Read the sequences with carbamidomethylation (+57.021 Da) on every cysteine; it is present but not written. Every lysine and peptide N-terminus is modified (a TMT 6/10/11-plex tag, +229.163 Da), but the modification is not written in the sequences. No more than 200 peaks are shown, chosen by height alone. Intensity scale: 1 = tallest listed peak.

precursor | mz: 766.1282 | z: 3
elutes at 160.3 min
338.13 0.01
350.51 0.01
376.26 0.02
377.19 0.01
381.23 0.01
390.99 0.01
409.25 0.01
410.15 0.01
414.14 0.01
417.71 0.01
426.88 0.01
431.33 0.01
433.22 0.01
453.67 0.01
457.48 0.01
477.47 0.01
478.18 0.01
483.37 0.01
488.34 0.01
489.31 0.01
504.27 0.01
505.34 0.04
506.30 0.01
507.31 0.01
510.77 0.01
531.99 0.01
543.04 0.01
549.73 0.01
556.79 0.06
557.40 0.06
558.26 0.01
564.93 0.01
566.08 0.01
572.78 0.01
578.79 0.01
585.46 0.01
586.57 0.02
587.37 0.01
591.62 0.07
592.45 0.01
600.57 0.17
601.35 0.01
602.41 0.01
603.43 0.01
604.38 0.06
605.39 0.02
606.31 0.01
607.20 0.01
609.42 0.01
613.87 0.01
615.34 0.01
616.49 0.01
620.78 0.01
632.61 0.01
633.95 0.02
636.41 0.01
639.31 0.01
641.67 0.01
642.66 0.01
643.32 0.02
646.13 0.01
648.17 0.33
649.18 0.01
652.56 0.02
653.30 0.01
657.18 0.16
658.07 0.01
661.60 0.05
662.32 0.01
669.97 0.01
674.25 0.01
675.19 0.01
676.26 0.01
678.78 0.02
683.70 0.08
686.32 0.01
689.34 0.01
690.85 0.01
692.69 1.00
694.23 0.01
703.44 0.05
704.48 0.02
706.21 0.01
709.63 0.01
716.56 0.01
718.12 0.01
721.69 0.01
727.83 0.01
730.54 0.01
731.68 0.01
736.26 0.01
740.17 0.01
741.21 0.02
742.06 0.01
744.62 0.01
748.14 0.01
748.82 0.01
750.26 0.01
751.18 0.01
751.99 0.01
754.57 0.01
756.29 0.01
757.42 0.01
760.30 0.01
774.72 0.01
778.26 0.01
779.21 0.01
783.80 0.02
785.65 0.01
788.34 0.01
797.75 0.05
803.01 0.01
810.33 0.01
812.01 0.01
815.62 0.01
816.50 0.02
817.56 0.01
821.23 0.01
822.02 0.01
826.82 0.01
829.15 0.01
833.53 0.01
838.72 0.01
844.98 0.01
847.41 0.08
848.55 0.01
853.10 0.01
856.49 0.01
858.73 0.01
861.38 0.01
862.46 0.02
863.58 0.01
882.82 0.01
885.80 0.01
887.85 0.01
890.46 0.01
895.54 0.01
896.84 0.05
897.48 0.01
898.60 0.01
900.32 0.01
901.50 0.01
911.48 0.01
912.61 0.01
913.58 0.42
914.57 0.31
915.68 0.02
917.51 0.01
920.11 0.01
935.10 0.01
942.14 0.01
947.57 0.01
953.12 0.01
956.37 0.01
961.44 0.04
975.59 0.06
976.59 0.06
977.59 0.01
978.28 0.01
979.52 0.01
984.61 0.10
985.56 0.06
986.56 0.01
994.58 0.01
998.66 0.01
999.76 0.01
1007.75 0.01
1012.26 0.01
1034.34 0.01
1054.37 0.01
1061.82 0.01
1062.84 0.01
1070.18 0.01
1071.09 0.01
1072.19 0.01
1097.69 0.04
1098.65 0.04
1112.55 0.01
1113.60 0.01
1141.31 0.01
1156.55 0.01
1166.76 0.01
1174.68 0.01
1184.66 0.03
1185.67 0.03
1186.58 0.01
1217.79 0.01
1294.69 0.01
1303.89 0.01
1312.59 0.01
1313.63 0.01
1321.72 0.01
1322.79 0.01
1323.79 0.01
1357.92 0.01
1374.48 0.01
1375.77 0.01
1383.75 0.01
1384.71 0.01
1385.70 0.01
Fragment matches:
505.34 y2 +EK
604.38 y3 +V
703.44 y4 +V
913.58 y6 +PI
984.61 y7 +A
1097.69 y8 +L
1184.66 y9 +S
661.60 y10^2 +H
975.59 b7
556.79 b8^2 +H
600.57 b9^2 +S
657.18 b10^2 +L
692.69 b11^2 +A
847.41 b14^2 +PIV
652.56 y10-H2O^2
648.17 b10-H2O^2
506.30 y2 isotope
605.39 y3 isotope
704.48 y4 isotope
914.57 y6 isotope
985.56 y7 isotope
1185.67 y9 isotope
Ranking: {"ALSTPYIHSLAPIVVEK": "99%"}
PTMs: only the fixed ones | Formula: C102[13C]8H180N22[15N]2O28 | Calculated monoisotopic mass: 2295.3608 Da | Error: +0.9 ppm | Matched intensity: 70% | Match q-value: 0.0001 | Protein: HEAT repeat-containing protein 5B (HEATR5B, Q9P2D3) | Protein positions: 1918-1934 | Measured neutral mass: 2295.363 Da

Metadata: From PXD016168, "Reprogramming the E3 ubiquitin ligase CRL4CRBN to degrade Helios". The sample material stems from Homo sapiens. Recorded for this sample: run type: fraction series; strain: Jurkat; material: cells; health: T-cell acute lymphoblastic leukemia cell line; time: 4 hours; tmt channels: vehicle (DMSO) x3, ALV1 1 µM, ALV2 1 µM; fraction: 3. Protease for the digest: trypsin. Spectra were recorded on Orbitrap Fusion Lumos using CID fragmentation. Low-resolution MS/MS; allow 0.5 m/z on fragment masses.